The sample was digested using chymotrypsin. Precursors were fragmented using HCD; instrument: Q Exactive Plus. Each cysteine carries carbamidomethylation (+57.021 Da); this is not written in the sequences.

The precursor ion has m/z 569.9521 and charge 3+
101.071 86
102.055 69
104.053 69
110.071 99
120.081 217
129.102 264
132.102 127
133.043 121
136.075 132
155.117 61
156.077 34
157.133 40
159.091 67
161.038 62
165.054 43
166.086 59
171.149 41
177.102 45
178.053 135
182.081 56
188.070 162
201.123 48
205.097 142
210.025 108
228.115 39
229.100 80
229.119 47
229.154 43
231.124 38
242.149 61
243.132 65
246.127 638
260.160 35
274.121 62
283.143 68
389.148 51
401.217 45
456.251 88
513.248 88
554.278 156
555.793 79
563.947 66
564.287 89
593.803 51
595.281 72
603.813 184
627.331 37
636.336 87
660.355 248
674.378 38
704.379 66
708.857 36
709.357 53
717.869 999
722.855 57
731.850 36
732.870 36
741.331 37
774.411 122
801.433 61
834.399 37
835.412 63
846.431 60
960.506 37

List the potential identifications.
CIDLVGRIADRGAEY [99%]

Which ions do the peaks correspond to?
[(717.869, "y(13)^2"), (246.127, "a(2)"), (660.355, "y(12)^2"), (603.813, "y(11)^2"), (554.278, "y(10)^2"), (136.075, "imm. Y"), (774.411, "y(14)^2"), (133.043, "a(1)"), (564.287, "prec-H2O^3+i"), (595.281, "y(5)"), (102.055, "imm. E"), (563.947, "prec-H2O^3"), (274.121, "b(2)"), (182.081, "y(1)"), (709.357, "y(13)-NH3^2"), (389.148, "b(3)"), (201.123, "int(ID-CO)"), (229.119, "int(ID)"), (708.857, "y(13)-H2O^2")]